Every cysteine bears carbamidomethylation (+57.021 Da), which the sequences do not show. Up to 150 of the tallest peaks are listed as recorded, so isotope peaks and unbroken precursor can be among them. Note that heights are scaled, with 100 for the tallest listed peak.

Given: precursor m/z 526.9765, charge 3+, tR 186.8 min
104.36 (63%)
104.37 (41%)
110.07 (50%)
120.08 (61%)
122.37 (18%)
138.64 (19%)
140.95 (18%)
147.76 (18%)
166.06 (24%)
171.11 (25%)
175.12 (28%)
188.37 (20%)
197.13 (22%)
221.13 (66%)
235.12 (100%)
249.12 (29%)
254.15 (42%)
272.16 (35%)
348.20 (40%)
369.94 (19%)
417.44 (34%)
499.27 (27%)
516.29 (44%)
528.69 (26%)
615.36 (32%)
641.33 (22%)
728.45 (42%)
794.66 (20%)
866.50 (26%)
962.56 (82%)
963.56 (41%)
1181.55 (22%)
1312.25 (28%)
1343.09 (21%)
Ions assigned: imm. H (110.07); imm. F (120.08); y1+ (175.12); internal-GLT-H2O (254.15); internal-GLT (272.16); internal-PHL (348.20); y4-NH3+ (499.27); y4+ (516.29); y5+ (615.36); y6+ (728.45); y8+ (962.56); y8+ iso1 (963.56)
Candidate: VGLTFVPHLVPMIR (prob. 90%)
Formula: C75H123N19O16S | Mass error: -2.5 ppm | Intensity explained: 43% | Bonds covered: 5 of 13 | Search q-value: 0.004 | Organism: Bordetella bronchiseptica | Observed mass: 1577.908 Da | Order not fixed by the main ion series: V1-V6, P7-H8, P11-I13

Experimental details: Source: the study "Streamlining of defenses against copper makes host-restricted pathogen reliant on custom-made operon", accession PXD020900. The sample comes from Bordetella bronchiseptica. Experimental condition: material: cells; medium: Stainer-Scholte medium. Digestion: trypsin. Run on Q Exactive.